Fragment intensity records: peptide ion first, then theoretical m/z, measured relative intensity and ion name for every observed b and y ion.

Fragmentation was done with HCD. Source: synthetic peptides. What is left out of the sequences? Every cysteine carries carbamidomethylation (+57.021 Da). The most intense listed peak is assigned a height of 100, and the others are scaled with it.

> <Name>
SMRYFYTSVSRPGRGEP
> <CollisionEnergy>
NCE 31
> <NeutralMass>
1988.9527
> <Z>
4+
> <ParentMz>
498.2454
mz  intensity  ion
219.080  12  b2
343.160  1  b5(2+)
375.181  2  b3
384.709  9  y7(2+)
428.225  18  y8(2+)
458.236  1  y4
475.215  2  b7(2+)
477.759  15  y9(2+)
521.275  37  y10(2+)
538.244  3  b4
571.799  32  y11(2+)
591.301  100  y15(3+)
634.981  2  y16(3+)
653.331  5  y12(2+)
685.313  12  b5
848.376  4  b6

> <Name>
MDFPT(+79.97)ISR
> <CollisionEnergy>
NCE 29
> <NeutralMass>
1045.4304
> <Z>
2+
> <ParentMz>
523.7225
mz  intensity  ion
175.119  11  y1
247.075  100  b2
262.151  20  y2
327.155  52  y5(2+)
375.235  26  y3
394.143  20  b3
400.689  41  y6(2+)
653.302  43  y5
800.370  19  y6
915.397  20  y7

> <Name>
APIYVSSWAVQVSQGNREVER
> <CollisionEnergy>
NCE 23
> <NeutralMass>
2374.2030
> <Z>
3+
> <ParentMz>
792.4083
mz  intensity  ion
169.097  16  b2
282.181  16  b3
445.245  16  b4
544.313  16  b5
700.866  5  y12(2+)
736.384  16  y13(2+)
829.424  21  y14(2+)
872.940  32  y15(2+)
916.456  100  y16(2+)
965.990  79  y17(2+)
1047.522  95  y18(2+)
1104.064  37  y19(2+)

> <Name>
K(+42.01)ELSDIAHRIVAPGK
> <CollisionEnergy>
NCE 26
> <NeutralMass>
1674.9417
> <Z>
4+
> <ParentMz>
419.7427
mz  intensity  ion
147.113  10  y1
151.097  2  y3(2+)
204.134  6  y2
293.184  8  y8(3+)
300.155  25  b2
301.187  32  y3
316.863  13  y9(3+)
354.557  17  y10(3+)
364.865  4  b9(3+)
370.742  6  y7(2+)
372.224  12  y4
392.900  2  y11(3+)
402.559  4  b10(3+)
413.239  16  b3
421.910  8  y12(3+)
435.582  7  b11(3+)
439.272  60  y8(2+)
459.261  8  b12(3+)
459.605  19  y13(3+)
471.293  3  y5
474.791  100  y9(2+)
500.271  4  b4
502.619  2  y14(3+)
510.619  7  b14(3+)
531.333  14  y10(2+)
546.793  8  b9(2+)
588.846  18  y11(2+)
603.336  6  b10(2+)
615.298  42  b5
632.362  37  y12(2+)
652.870  4  b11(2+)
688.388  11  b12(2+)
688.904  11  y13(2+)
728.383  5  b6
740.478  2  y7
877.537  1  y8

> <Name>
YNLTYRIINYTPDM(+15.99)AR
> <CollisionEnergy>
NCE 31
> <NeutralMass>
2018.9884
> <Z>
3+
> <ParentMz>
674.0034
mz  intensity  ion
175.119  27  y1
246.156  2  y2
278.114  90  b2
303.139  28  y5(2+)
353.663  6  y6(2+)
391.198  8  b3
393.191  19  y3
406.208  6  b6(2+)
492.245  4  b4
508.218  11  y4
576.314  3  b9(2+)
605.271  100  y5
657.846  3  b10(2+)
683.351  5  y11(2+)
706.319  19  y6
764.882  21  y12(2+)
811.410  12  b6
815.406  50  y13(2+)
869.382  7  y7
871.948  43  y14(2+)
924.494  18  b7
928.970  16  y15(2+)
983.425  14  y8
1037.578  7  b8
1096.509  4  y9
1151.621  18  b9
1314.684  6  b10
1415.732  3  b11

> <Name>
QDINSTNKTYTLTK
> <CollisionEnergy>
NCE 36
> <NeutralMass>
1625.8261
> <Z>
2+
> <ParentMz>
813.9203
mz  intensity  ion
147.113  36  y1
244.093  100  b2
248.160  80  y2
357.177  26  b3
361.245  21  y3
462.292  24  y4
471.220  5  b4
578.814  5  y10(2+)
635.836  14  y11(2+)
692.378  5  y12(2+)
726.403  29  y6
854.498  17  y7
968.541  17  y8
1069.589  13  y9
1156.621  19  y10
1270.664  19  y11
1383.748  4  y12

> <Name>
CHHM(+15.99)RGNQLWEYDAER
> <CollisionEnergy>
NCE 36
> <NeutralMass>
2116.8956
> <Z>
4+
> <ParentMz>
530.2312
mz  intensity  ion
175.119  37  y1
298.097  39  b2
304.162  8  y2
327.148  2  y5(2+)
375.199  62  y3
435.156  10  b3
455.182  22  b7(2+)
490.226  60  y4
519.211  100  b8(2+)
575.753  36  b9(2+)
653.289  66  y5
668.793  7  b10(2+)
733.314  3  b11(2+)
782.332  41  y6
909.357  3  b7
968.411  15  y7
1037.415  3  b8

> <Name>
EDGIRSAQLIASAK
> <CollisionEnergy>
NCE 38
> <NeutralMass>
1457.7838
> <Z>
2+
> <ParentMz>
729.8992
mz  intensity  ion
147.113  95  y1
218.150  46  y2
245.077  12  b2
305.182  44  y3
376.219  38  y4
429.209  18  b8(2+)
485.751  16  b9(2+)
489.303  6  y5
571.283  6  b5
607.864  14  y12(2+)
857.411  75  b8
970.495  100  b9
1083.579  16  b10
1154.616  13  b11
1241.648  13  b12
1312.686  9  b13

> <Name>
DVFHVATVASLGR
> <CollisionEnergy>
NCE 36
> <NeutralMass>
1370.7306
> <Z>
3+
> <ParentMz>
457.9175
mz  intensity  ion
173.116  1  y3(2+)
175.119  22  y1
232.140  29  y2
345.224  37  y3
432.257  100  y4
499.230  58  b4
503.294  100  y5
598.298  41  b5
602.362  12  y6
669.336  29  b6
703.410  6  y7
770.383  16  b7
774.447  10  y8
869.452  2  b8
873.515  9  y9